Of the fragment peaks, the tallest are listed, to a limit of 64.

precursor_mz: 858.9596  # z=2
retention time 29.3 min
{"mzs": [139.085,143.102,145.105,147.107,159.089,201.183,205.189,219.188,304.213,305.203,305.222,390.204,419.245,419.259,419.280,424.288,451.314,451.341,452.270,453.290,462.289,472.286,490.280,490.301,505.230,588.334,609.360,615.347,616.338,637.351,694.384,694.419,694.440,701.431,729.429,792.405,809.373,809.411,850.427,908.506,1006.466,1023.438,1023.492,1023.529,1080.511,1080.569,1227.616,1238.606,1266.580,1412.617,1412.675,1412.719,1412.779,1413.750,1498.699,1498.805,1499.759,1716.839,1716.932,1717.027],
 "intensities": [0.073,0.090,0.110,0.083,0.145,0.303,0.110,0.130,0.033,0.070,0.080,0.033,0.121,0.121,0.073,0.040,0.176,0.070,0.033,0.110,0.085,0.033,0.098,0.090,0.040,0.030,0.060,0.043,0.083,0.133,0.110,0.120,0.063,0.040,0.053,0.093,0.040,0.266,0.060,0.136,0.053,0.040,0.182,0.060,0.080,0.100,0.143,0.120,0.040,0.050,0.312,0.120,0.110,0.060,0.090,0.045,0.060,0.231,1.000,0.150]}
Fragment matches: 451.314 -> y1, 694.419 -> y3, 1023.529 -> y6, 1080.569 -> y7, 1227.616 -> y8, 419.259 -> b1, 490.301 -> b2, 637.351 -> b3, 694.384 -> b4, 809.411 -> b5, 908.506 -> b6, 1023.492 -> b7, 1080.511 -> b8, 1266.580 -> b9, 472.286 -> b2-H2O, 792.405 -> b5-NH3, 1006.466 -> b7-NH3, 462.289 -> a2, 609.360 -> a3, 1238.606 -> a9, 850.427 -> parent-NH3++, 159.089 -> imm W
Peptide: [iTRAQ8plex]-NAFGDVDGWK[iTRAQ8plex] 99%
Formula: C64[13C]14H117N19[15N]2O22 | Monoisotopic mass: 1715.9092 Da | Precursor error: -2.7 ppm | Cleavages seen: 9 of 9 | Protein: Vitamin B12 transporter (TEU_09860, A0A097QVV5) | Organism: Thermococcus eurythermalis | Residues the ladder does not order: none

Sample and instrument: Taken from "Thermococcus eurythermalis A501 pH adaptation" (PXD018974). The sample derives from Thermococcus eurythermalis. Sample details: strain: A501; material: cells; medium: Thermococcales rich medium; time: mid-exponential phase; mixed conditions: pH 4, pH 7 (control), pH 9; genome: CP008887-CP008888. Protein digestion was performed with trypsin. Spectra were acquired on TripleTOF 5600.